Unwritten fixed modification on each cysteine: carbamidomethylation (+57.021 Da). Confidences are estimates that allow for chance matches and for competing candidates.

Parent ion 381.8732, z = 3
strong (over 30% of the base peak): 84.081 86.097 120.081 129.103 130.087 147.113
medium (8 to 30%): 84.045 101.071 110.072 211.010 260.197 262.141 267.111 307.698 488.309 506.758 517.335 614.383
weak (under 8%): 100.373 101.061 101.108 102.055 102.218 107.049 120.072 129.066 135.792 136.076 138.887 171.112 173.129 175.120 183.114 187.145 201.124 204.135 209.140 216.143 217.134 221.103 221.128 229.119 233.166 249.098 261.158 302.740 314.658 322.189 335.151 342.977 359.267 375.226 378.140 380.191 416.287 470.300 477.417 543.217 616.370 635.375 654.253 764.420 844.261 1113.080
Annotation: 147.113 (y1); 260.197 (y2); 359.267 (y3); 488.309 (y4); 635.375 (y5); 764.420 (y6); 380.191 (b3); 129.103 (y1-H2O); 130.087 (y1-NH3); 470.300 (y4-H2O); 506.758 (y8-H2O++); 201.124 (internal EV-CO); 229.119 (internal EV); 249.098 (internal EH-H2O); 267.111 (internal EH); 543.217 (internal EHEF); 84.045 (E-H2O immonium); 84.081 (K-NH3 immonium); 86.097 (L/I immonium); 101.108 (K immonium); 102.055 (E immonium); 110.072 (H immonium); 120.081 (F immonium)
Best candidate: LEHEFEVIK
Estimated confidence: high
Calculated monoisotopic mass: 1142.5972 Da; Precursor error: +0.5 ppm; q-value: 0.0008; Protein: Valine--tRNA ligase (valS, P56000); Protein's organism: Helicobacter pylori; Precursor neutral mass: 1142.598 Da; Order not shown by the fragments: L1-H3

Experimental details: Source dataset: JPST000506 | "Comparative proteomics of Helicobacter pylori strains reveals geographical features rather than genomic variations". Sample details: organism: Helicobacter pylori. The enzyme used for digestion was trypsin.